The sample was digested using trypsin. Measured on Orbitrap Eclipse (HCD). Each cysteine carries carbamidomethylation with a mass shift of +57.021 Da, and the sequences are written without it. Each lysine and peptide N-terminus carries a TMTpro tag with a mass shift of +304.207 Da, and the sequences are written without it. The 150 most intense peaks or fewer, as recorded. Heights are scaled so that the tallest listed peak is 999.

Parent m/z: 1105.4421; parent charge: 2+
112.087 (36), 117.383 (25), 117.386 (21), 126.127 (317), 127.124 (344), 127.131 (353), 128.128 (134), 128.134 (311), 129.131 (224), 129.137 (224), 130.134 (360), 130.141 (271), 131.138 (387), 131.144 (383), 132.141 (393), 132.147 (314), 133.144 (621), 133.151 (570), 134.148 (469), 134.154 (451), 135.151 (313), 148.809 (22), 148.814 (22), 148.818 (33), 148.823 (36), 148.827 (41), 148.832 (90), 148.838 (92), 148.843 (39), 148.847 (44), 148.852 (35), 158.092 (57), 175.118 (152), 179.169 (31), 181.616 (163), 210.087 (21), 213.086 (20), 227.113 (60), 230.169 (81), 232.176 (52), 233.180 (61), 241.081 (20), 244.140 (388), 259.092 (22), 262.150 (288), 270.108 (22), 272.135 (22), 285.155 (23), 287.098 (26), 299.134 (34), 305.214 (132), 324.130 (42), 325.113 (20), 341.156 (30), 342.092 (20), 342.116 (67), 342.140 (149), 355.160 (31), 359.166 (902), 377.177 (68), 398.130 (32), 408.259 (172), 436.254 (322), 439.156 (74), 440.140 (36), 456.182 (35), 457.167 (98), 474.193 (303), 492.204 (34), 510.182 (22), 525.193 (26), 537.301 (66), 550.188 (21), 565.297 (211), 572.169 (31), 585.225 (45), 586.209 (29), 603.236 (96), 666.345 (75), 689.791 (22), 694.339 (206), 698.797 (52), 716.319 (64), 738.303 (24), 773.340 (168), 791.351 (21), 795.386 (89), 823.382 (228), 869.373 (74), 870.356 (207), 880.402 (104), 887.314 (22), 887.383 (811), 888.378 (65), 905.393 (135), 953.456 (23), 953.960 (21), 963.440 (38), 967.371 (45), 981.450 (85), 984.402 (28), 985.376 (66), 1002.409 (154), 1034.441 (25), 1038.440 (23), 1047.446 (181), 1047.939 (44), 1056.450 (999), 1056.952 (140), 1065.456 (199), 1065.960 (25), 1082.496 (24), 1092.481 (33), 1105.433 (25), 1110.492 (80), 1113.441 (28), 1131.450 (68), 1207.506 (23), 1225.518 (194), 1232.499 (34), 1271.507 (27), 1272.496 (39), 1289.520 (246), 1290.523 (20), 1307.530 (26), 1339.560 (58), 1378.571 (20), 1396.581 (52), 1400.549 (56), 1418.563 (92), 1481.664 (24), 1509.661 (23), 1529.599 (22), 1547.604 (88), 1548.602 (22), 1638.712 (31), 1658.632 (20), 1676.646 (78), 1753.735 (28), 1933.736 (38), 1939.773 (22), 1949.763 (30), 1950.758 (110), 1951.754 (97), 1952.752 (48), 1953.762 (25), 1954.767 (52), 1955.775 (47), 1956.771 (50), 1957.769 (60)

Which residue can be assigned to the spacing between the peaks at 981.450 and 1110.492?
Taking the difference yields 129.042, in agreement with glutamate (E), residue mass 129.043.

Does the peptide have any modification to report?
Affirmative: phosphorylation on S15.

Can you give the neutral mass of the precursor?
2208.870 Da, found by subtracting 1.00728 from the m/z and multiplying the difference by 2.

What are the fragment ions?
175.118 y1 +R, 342.116 y2 +S(+79.97), 572.169 y4 +DD, 436.254 b1 +M, 565.297 b2 +E, 694.339 b3 +E, 823.382 b4 +E, 880.402 b5 +G, 981.450 b6 +T, 1110.492 b7 +E, 1225.518 b8 +D, 1339.560 b9 +N, 1396.581 b10 +G, 1509.661 b11 +L, 1638.712 b12 +E, 1753.735 b13 +D, 158.092 y1-17, 244.140 y2-98, 359.166 y3-98, 474.193 y4-98, 603.236 y5-98, 716.319 y6-98, 773.340 y7-98, 887.383 y8-98, 1002.409 y9-98, 1131.450 y10-98, 1232.499 y11-98, 1289.520 y12-98, 1418.563 y13-98, 1547.604 y14-98, 1676.646 y15-98, 963.440 b6-18, 1092.481 b7-18, 1207.506 b8-18, 1378.571 b10-18, 408.259 a1, 537.301 a2, 666.345 a3, 795.386 a4, 953.456 a6, 1082.496 a7, 1481.664 a11, 1056.450 precursor-98^2, 1105.433 precursor^2, 241.081 int EE-18, 259.092 int EE, 285.155 int NGL, 287.098 int DNG, 112.087 imm. R-17, 305.214 whole tag, 126.127 tag reporter, 127.124 tag reporter, 127.131 tag reporter, 128.128 tag reporter, 128.134 tag reporter, 129.131 tag reporter, 129.137 tag reporter, 130.134 tag reporter, 130.141 tag reporter, 131.138 tag reporter, 131.144 tag reporter, 132.141 tag reporter, 132.147 tag reporter, 133.144 tag reporter, 133.151 tag reporter, 134.148 tag reporter, 134.154 tag reporter, 135.151 tag reporter, 888.378 y8-98 13C, 1056.952 precursor-98^2 13C, 1290.523 y12-98 13C, 1548.602 y14-98 13C

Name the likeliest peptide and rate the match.
1. MEEEGTEDNGLEDDS(+79.97)R: high

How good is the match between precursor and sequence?
The calculated value is m/z 1105.4418, and the resulting error is +0.3 ppm.

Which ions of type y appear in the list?
y1, y2 and y4.

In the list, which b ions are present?
b1, b2, b3, b4, b5, b6, b7, b8, b9, b10, b11, b12 and b13.